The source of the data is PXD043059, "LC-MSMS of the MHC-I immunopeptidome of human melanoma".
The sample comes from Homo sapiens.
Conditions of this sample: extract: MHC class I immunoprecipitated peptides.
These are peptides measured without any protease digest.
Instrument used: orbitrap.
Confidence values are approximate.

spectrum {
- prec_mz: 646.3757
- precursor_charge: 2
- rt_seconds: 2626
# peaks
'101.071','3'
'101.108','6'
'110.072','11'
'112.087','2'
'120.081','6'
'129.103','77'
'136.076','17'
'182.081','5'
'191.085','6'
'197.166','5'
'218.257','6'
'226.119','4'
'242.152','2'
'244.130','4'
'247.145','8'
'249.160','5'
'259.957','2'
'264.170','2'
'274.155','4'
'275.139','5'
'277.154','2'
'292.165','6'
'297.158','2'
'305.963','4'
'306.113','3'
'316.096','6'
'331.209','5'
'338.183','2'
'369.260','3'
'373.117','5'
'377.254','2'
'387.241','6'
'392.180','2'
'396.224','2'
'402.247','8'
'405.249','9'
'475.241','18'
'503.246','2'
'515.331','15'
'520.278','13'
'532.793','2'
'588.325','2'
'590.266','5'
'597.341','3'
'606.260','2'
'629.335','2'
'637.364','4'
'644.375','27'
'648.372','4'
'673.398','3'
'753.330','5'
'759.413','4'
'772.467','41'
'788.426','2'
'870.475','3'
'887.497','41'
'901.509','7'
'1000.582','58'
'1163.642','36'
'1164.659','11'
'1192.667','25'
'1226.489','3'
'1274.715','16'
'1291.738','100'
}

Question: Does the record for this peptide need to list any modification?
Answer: No, nothing to report.

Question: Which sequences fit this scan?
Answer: KYLDKELAGRV [secure, 99%]

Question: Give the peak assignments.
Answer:
- a1, 101.11
- imm R-17, 112.09
- imm Y, 136.08
- int. LAG, 242.15
- int. DK, 244.13
- int. YL-28, 249.16
- a2, 264.17
- b2-18, 274.16
- b2-17, 275.14
- int. YL, 277.15
- b2, 292.17
- y3, 331.21
- a3, 377.25
- b3-18, 387.24
- int. YLD, 392.18
- y4, 402.25
- b3, 405.25
- b4-17, 503.25
- y5, 515.33
- b4, 520.28
- precursor-18(2+), 637.36
- y6, 644.38
- b5, 648.37
- b6-18, 759.41
- y7, 772.47
- y8-17, 870.48
- y8, 887.50
- y9, 1000.58
- y10, 1163.64
- precursor, 1291.74

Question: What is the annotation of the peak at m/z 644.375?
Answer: The peak at m/z 644.375 comes from y6, that is, the last 6 residues (ELAGRV), charge 1+.

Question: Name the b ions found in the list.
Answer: b2, b3, b4 and b5.

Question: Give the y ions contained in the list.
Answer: y3, y4, y5, y6, y7, y8, y9 and y10.